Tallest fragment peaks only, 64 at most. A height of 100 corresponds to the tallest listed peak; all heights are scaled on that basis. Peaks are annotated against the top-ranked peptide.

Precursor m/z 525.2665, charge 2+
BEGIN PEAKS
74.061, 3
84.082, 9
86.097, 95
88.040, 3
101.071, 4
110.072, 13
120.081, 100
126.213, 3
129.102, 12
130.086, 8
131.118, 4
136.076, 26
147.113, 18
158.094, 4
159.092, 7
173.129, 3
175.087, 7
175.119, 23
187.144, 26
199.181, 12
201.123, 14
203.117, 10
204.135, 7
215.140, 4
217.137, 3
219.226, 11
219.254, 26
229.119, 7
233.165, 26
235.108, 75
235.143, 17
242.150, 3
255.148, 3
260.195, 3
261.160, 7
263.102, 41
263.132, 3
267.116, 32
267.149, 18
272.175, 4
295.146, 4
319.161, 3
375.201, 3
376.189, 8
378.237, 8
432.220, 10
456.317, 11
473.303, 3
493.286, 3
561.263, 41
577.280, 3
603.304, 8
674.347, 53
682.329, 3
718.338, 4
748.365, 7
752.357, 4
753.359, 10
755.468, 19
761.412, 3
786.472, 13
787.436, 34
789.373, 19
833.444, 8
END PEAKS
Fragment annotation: 175.119 -> y1 +R, 432.220 -> y3 +QE, 561.263 -> y4 +E, 674.347 -> y5 +I, 787.436 -> y6 +L, 263.102 -> b2 +DF, 376.189 -> b3 +L, 158.094 -> y1-NH3, 88.040 -> a1, 235.108 -> a2, 233.165 -> internal-FL-CO, 261.160 -> internal-FL, 86.097 -> Imm-L/I, 101.071 -> Imm-Q, 120.081 -> Imm-F
Match: DFLIEQER
Certainty: almost certain
Mods: none
Chemical formula: C46H72N12O16
Theoretical neutral mass: 1048.5189 Da
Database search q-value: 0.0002
From protein: LDLR chaperone boca (boca, Q8T9B6)
Residues: 152-159
Protein's organism: Drosophila melanogaster
Measured neutral mass: 1048.518 Da
Order not fixed by the main ion series: D1-F2, Q6-E7

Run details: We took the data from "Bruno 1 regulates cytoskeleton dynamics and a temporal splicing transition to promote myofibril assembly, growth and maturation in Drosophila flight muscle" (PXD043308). The sample was prepared from Drosophila melanogaster. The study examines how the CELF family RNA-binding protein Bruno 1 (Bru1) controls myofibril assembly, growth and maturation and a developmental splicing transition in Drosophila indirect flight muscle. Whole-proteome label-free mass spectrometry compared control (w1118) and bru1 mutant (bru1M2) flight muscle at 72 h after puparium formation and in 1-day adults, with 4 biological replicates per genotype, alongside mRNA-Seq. The sample: material: flight muscle. The protease used was trypsin. Mass spectrometer Q Exactive HF, fragmentation HCD.